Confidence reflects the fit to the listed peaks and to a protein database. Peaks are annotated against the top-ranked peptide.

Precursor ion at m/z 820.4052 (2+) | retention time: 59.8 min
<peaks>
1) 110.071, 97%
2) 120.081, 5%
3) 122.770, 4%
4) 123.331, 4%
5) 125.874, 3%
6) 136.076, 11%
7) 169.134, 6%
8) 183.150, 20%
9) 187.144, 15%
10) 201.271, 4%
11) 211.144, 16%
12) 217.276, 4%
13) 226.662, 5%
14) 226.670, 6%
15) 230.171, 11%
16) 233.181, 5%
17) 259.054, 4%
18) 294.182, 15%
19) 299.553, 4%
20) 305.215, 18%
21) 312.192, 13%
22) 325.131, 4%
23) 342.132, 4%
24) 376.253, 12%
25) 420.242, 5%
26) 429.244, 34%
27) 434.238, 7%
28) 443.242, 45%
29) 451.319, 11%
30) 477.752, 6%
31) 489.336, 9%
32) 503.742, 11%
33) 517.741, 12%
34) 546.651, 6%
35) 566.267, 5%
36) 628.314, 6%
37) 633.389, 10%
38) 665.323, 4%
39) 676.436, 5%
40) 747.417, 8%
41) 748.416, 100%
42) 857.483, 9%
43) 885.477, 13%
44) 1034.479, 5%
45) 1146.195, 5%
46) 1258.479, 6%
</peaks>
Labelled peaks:
mz,ion
376.253,b1 +(+304.21)-A
489.336,b2 +L
633.389,b4 +GS
748.416,b5 +D
885.477,b6 +H
443.242,b6 2+
1034.479,b7 +C(+45.99)
517.741,b7 2+
566.267,b8 2+ +P
434.238,b6-H2O 2+
857.483,a6
183.150,internal-PI-CO
211.144,internal-PI
294.182,internal-PIT-H2O
312.192,internal-PIT
110.071,imm H
136.076,imm Y
305.215,whole tag
Best match: (+304.21)-ALGSDHC(+45.99)PITLY
Estimated confidence: 98%
Close rivals: none
Modified residues: a TMTpro tag on the N-terminus and methylthio (MMTS) blocking on C7
Elemental formula: C66[13C]7H115N15[15N]2O21S2
Theoretical neutral mass: 1638.8070 Da
Bonds covered: 7 of 11
Source protein: DNA repair nuclease/redox regulator APEX1 (APEX1, P27695)
Organism: Homo sapiens
Neutral mass: 1638.796 Da
Order not fixed by the main ion series: G3-S4, I9-Y12

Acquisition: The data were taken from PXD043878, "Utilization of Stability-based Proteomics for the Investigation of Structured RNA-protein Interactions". The sample analysed here came from Homo sapiens. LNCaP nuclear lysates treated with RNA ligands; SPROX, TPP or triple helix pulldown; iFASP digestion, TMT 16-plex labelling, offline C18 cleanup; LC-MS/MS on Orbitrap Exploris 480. Sample conditions: strain: LNCaP; material: nuclear lysate. Proteolytic enzyme: trypsin. These are HCD spectra acquired on Orbitrap Exploris 480.